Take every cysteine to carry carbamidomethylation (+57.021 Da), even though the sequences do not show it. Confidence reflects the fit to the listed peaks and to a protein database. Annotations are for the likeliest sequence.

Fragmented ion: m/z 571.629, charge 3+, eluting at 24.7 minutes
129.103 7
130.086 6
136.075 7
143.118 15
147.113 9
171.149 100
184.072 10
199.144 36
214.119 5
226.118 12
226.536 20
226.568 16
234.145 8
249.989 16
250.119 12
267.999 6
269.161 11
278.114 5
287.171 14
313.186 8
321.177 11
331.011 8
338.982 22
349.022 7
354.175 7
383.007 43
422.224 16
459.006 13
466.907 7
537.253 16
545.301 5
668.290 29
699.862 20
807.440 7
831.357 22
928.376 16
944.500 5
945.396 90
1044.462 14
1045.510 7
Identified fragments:
| m/z | ion |
|---|---|
| 147.113 | y1 |
| 545.301 | y5 |
| 807.440 | y7 |
| 944.500 | y8 |
| 699.862 | y12 2+ |
| 129.103 | y1-H2O |
| 130.086 | y1-NH3 |
| 184.072 | b3-H2O |
| 136.075 | imm Y |
Interpretation: GSGIPQQTHYVGNNIK - 0.90
Modifications: none; Matched intensity: 11%; Backbone bonds with an ion: 5 of 15; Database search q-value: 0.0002; Protein match: NADP-dependent oxidoreductase domain-containing protein (FOMPIDRAFT_1023018, S8EAD7); Position in protein: 112-127; Measured neutral mass: 1711.865 Da; Residues the ladder does not order: G1-I4, P5-T8, Y10-V11, G12-I15
Looks chimeric with: VVNYMDTSSK (2+, m/z 572.27): b2 199.144, y2 234.145, b3 313.186, y3 321.177, y4 422.224, y5 537.253, y6 668.290, y7 831.357, y8 945.396

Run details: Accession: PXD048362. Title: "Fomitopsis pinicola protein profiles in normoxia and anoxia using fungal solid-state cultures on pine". Species of origin: Fomitopsis pinicola. Enzyme used for proteolysis: trypsin. Analysis was carried out on Orbitrap Exploris 480.